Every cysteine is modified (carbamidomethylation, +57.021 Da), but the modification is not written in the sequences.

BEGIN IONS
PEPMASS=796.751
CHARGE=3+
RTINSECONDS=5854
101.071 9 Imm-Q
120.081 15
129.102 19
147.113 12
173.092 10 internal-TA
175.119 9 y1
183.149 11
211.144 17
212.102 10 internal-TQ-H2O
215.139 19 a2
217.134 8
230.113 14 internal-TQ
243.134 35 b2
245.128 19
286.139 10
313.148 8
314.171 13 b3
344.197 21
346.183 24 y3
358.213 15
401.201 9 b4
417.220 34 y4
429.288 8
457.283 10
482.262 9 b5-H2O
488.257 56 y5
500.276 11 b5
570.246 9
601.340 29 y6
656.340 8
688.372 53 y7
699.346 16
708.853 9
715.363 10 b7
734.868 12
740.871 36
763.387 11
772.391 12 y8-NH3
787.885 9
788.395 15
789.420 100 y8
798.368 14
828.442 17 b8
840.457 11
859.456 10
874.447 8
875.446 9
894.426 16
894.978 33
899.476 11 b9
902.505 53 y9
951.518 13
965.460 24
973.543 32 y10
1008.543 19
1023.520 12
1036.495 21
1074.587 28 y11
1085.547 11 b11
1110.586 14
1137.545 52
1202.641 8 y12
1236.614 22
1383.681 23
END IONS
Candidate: IEASVTNLAGETQTAITSLAAGNR (secure, 99%)
Modified residues: none
Monoisotopic mass: 2387.2292 Da
Share of listed intensity explained: 51%
Cleavages seen: 19 of 23
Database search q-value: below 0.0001
Apparently also in the isolation window: IPFVTAAMDTVTEAK (2+, m/z 797.41): 147.113 y1; 211.144 b2; 358.213 b3; 457.283 b4; 763.387 y7; 894.426 y8; 965.460 y9; 1036.495 y10; 1137.545 y11; 1236.614 y12; 1383.681 y13

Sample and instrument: The digestion used trypsin. Instrument: Orbitrap Exploris 480, HCD.